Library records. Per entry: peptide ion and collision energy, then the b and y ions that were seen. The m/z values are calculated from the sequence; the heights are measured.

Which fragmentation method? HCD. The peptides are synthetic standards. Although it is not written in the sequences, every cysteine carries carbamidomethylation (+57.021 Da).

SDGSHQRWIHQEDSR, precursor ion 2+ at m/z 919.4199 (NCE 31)
[
818.39: 100 y13 2+
262.15: 62 y2
1576.69: 32 b13
771.34: 4 y6
175.12: 4 y1
377.18: 4 y3
1070.50: 4 y8
788.85: 4 b13 2+
768.34: 3 b7
634.28: 3 y5
1204.56: 3 b10
1067.50: 3 b9
746.36: 2 y11 2+
884.42: 2 y7
954.42: 2 b8
612.24: 2 b6
1461.66: 2 b12
677.83: 2 y10 2+
1663.72: 2 b14
]

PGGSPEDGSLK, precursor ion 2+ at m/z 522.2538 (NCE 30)
[
946.45: 100 y10
745.37: 84 y7
889.43: 41 y9
299.14: 40 b4
155.08: 33 b2
404.25: 24 y4
147.11: 22 y1
212.10: 20 b3
832.40: 16 y8
640.26: 12 b7
519.28: 9 y5
373.19: 7 y7 2+
897.39: 7 b10
260.20: 5 y2
]

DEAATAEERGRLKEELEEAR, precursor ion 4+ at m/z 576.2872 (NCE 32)
[
686.69: 100 y18 3+
663.01: 45 y17 3+
245.08: 29 b2
639.33: 21 y16 3+
246.16: 10 y2
316.11: 6 b3
605.65: 5 y15 3+
538.96: 4 y13 3+
729.70: 2 y19 3+
175.12: 2 y1
375.20: 1 y3
495.94: 1 y12 3+
907.97: 1 y15 2+
504.24: 1 y4
617.33: 1 y5
581.97: 1 y14 3+
387.15: 1 b4
600.30: 1 b16 3+
665.36: 1 y11 2+
872.45: 1 y14 2+
746.37: 1 y6
899.95: 1 b16 2+
875.41: 1 y7
309.17: 1 y5 2+
743.41: 1 y12 2+
807.93: 1 y13 2+
1116.59: 1 y9
502.26: 1 y8 2+
558.80: 1 y9 2+
636.85: 1 y10 2+
]

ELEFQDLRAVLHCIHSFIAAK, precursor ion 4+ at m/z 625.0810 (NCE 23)
[
709.38: 100 y18 3+
621.32: 99 b15 3+
752.40: 92 y19 3+
660.36: 68 y17 3+
617.67: 40 y16 3+
579.33: 22 y15 3+
648.85: 13 y11 2+
243.13: 10 b2
592.31: 9 y10 2+
733.90: 5 y13 2+
541.64: 5 y14 3+
790.09: 4 y20 3+
698.38: 4 y12 2+
523.78: 4 y9 2+
636.37: 3 y6
147.11: 3 y1
773.43: 2 y7
886.51: 2 y8
650.33: 2 b16 3+
372.18: 2 b3
762.33: 2 b6
432.90: 2 y11 3+
784.40: 2 b20 3+
]

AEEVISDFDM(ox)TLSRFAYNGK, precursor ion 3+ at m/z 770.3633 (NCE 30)
[
884.40: 100 y15 2+
330.13: 66 b3
201.09: 61 b2
940.95: 54 y16 2+
429.20: 29 b4
990.48: 23 y17 2+
783.37: 22 y13 2+
840.89: 19 y14 2+
1055.00: 17 y18 2+
942.48: 16 y8
147.11: 13 y1
652.33: 11 y11 2+
481.24: 9 y4
318.18: 5 y3
204.13: 4 y2
709.84: 4 y12 2+
]

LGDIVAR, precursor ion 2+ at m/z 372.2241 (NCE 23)
[
630.36: 100 y6
573.34: 58 y5
345.22: 34 y3
286.14: 29 b3
171.11: 29 b2
458.31: 21 y4
246.16: 9 y2
175.12: 8 y1
399.22: 7 b4
]

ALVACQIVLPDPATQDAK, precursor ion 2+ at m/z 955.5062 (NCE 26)
[
942.45: 100 y9
1055.54: 41 y10
1154.61: 39 y11
756.41: 31 b7
855.48: 27 b8
730.37: 24 y7
968.56: 20 b9
643.32: 13 b6
1267.69: 12 y12
284.20: 6 b3
1395.75: 5 y13
515.26: 5 b5
355.23: 4 b4
185.13: 3 b2
461.24: 3 y4
845.40: 3 y8
562.28: 3 y5
1555.78: 2 y14
333.18: 2 y3
778.39: 2 y14 2+
218.15: 1 y2
1626.82: 1 y15
147.11: 1 y1
813.91: 1 y15 2+
]

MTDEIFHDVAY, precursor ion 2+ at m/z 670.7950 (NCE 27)
[
182.08: 100 y1
1088.47: 87 b9
1159.51: 83 b10
253.12: 62 y2
1108.49: 48 y9
989.40: 47 b8
495.21: 40 b8 2+
233.10: 40 b2
1209.54: 34 y10
751.34: 25 y6
477.16: 22 b4
544.74: 17 b9 2+
604.27: 16 y5
864.43: 16 y7
993.47: 12 y8
580.26: 9 b10 2+
874.38: 8 b7
348.12: 8 b3
605.27: 7 y10 2+
590.25: 5 b5
]